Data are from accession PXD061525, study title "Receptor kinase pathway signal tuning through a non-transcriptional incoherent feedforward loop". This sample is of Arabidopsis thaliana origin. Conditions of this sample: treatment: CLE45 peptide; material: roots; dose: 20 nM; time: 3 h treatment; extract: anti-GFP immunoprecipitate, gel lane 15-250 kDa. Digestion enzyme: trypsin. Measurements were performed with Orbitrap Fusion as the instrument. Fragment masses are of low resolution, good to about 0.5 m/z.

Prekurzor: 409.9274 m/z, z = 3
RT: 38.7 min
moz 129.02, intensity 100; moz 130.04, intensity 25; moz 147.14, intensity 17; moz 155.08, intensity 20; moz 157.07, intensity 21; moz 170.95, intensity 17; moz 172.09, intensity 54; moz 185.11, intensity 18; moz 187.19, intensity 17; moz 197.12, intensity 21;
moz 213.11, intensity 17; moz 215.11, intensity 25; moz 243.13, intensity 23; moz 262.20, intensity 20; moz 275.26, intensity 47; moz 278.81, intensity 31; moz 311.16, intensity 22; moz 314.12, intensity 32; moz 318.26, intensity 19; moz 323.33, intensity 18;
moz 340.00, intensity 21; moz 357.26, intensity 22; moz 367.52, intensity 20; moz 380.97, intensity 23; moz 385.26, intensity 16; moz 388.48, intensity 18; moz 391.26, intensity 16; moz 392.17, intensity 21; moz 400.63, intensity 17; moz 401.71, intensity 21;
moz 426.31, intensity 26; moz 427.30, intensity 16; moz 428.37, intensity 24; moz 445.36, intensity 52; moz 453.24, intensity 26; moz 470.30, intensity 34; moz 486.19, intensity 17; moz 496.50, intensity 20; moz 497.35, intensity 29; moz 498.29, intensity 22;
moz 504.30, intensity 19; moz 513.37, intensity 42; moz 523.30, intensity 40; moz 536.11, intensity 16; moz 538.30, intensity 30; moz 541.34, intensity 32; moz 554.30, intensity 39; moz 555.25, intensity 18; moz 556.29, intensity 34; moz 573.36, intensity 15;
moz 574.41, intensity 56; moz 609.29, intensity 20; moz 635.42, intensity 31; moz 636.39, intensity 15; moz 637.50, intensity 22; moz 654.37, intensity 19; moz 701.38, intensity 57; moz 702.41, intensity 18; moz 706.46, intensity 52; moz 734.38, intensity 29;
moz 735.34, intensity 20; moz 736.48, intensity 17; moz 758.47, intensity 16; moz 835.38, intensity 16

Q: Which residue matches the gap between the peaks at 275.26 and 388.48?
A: Delta = 113.22; match: leucine or isoleucine (L/I) (residue mass 113.08).

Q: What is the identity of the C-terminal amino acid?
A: Residue: lysine (K).

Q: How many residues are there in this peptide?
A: Residues: 11.

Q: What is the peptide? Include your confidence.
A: KVLEALEGLKK
Estimated probability: 99%
Also possible: -

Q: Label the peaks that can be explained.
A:
mz,ion
147.14,y1
275.26,y2
388.48,y3
392.17,b7++
445.36,y4
470.30,b4
541.34,b5 or b10++
574.41,y5
654.37,b6
758.47,y7

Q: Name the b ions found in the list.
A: b4, b6 and b7.

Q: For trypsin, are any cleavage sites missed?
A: Uncut after K1 and K10; total 2.

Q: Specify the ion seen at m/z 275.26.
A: The signal at m/z 275.26 is annotated y2: the last 2 residues (KK), charge 1+.

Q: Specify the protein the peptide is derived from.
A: Small ribosomal subunit protein bS20c (RPS20, Q9ASV6), residues 117 to 127; number of other genes with the same peptide: 1.